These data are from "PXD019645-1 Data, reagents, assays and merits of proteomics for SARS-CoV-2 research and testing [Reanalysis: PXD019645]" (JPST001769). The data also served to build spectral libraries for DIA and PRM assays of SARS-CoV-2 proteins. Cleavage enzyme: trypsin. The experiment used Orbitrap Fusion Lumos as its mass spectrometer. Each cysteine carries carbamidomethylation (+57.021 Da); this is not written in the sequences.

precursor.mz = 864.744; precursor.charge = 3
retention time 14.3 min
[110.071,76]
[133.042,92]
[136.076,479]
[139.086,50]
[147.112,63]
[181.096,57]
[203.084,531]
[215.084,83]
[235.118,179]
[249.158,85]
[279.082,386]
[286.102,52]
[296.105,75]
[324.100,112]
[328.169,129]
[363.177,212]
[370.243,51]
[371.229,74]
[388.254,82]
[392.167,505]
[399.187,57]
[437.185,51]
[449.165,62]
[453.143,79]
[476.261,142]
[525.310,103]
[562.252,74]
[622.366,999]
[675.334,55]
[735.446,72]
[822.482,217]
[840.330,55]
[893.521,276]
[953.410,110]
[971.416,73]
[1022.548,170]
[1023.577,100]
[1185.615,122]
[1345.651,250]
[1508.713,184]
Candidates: {"M[Oxidation]MLYDTSILYCYEASLPHQIK": "likely", "MM[Oxidation]LYDTSILYCYEASLPHQIK": "unlikely"}
Neutral mass: 2591.210 Da
Peaks accounted for, taking the likeliest candidate: y1 = 147.112, y3 = 388.254, y4 = 525.310, y5 = 622.366, y6 = 735.446, y7 = 822.482, y8 = 893.521, y9 = 1022.548, y10 = 1185.615, y11 = 1345.651, y12 = 1508.713, b2 = 279.082, b3 = 392.167, b8 = 971.416, y3-H2O = 370.243, y3-NH3 = 371.229, b2-CH4SO = 215.084, b3-CH4SO = 328.169, b7-H2O = 840.330, b8-H2O = 953.410, PH internal = 235.118, YC-CO internal = 296.105, YC internal = 324.100, PHQ internal = 363.177, LYC internal = 437.185, CYE internal = 453.143, LPHQ internal = 476.261, H immonium = 110.071, C(cam) immonium = 133.042, Y immonium = 136.076